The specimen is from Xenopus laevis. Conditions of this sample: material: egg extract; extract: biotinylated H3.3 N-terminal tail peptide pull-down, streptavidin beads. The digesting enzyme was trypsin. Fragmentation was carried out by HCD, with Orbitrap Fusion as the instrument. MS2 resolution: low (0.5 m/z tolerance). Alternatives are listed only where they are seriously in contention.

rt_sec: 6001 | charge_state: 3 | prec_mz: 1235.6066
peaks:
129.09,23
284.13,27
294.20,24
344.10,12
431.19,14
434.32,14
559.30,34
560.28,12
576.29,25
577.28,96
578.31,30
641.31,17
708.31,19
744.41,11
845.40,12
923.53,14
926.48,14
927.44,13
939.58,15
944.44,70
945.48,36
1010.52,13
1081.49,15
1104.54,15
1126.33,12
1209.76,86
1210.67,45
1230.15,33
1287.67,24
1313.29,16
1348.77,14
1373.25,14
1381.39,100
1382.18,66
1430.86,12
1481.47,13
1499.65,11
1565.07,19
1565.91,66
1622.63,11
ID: KIGYNPATVPFVPISGWHGDNMLEASTNMPWFK
Match confidence: 99%
Modified residues: none | Precursor error: +0.6 ppm | Explained intensity: 69% | Bond coverage: 15 of 32 | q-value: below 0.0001 | Measured neutral mass: 3703.798 Da
Annotated peaks:
* 1381.39 = y24++
* 577.28 = y4+
* 1209.76 = y21++
* 944.44 = b9+
* 945.48 = b9+ isotope
* 559.30 = y4-H2O+ or b5-NH3+
* 578.31 = y4+ isotope
* 576.29 = b5+
* 294.20 = y2+
* 1287.67 = b12+
* 129.09 = y1-H2O+
* 708.31 = y5+
* 1565.07 = b29++ or y28++
* 1081.49 = y9+
* 939.58 = y16++
* 1104.54 = y19++
* 923.53 = y7+
* 926.48 = b9-H2O+
* 434.32 = a4+
* 1010.52 = y8+
* 1481.47 = y26++
* 1430.86 = y25++
* 845.40 = b8+
* 1126.33 = b21++
* 744.41 = b7+
* 1622.63 = y29++
* 1499.65 = b28++